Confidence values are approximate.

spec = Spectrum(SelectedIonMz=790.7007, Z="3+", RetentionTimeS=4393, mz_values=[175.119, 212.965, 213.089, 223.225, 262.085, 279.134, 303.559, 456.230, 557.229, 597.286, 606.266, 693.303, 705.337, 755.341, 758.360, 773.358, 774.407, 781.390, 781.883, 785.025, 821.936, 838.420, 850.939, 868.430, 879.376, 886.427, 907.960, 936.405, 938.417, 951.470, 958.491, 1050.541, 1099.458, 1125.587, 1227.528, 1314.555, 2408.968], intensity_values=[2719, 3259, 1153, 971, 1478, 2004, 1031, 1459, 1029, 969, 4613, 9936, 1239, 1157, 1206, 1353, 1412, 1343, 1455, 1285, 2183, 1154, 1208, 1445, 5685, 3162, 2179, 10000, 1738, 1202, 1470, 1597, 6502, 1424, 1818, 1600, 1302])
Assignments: y1 +R (175.119); y5 (606.266); y6 +S (693.303); y7 +W (879.376); y8 +G (936.405); y9 +Y (1099.458); y10 +Q (1227.528); y11 +S (1314.555); b7 (773.358); b8 +L (886.427); b7-H2O (755.341); b8-H2O (868.430); precursor-NH3 3+ (785.025); internal-PC[Propionamide]AL (456.230)
Candidate: LTESPC[Propionamide]ALVASQYGWSGNMER - firm
Formula: C101H156N28O34S2; Explained intensity: 61%; From protein: Endoplasmin (HSP90B1, Q95M18); Neutral mass: 2369.080 Da

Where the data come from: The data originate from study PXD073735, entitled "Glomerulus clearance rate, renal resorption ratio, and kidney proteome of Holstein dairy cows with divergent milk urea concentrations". The sample originates from Bos taurus. Sample details: strain: German Holstein; material: kidney cortex and medulla; medium: total mixed ration, 15% crude protein. The sample was digested using trypsin. What were the spectra measured on? Q Exactive HF.